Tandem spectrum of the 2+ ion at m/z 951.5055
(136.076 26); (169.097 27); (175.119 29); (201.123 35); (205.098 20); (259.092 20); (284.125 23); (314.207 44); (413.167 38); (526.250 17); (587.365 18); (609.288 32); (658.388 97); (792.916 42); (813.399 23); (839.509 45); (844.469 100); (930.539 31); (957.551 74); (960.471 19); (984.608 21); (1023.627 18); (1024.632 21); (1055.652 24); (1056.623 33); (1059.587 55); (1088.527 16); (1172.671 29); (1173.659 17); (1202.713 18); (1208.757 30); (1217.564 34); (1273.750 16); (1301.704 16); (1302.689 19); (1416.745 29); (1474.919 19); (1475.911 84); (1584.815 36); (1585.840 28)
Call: FGLPADEIETIEWLIR - confident, 99%
Formula: C89H136N20O26; From protein: Bifunctional uridylyltransferase/uridylyl-removing enzyme (glnD, A1B928); Location: 570-585; Taxon: Paracoccus denitrificans
Fragment ions: y1 = 175.119 | b2 = 205.098 | int. PAD = 284.125 | int. PADE = 413.167 | int. PADEI = 526.250 | y4 = 587.365 | y13++ = 792.916 | y7 = 930.539 | y8 = 1059.587 | y9 = 1172.671 | y10 = 1301.704 | y11 = 1416.745 | y13 = 1584.815
Likely also present: EEIEEAFAGEIIALAGLK/2 at m/z 952.01, with b2 = 259.092 | y10 = 984.608 | y11 = 1055.652 | y12 = 1202.713 | y13 = 1273.750

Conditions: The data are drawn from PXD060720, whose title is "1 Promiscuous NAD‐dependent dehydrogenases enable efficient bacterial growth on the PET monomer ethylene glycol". The sample comes from Paracoccus denitrificans SD1. Recorded for this sample: material: cells. Digest: trypsin. Spectra were recorded on Orbitrap Exploris 480 using HCD fragmentation.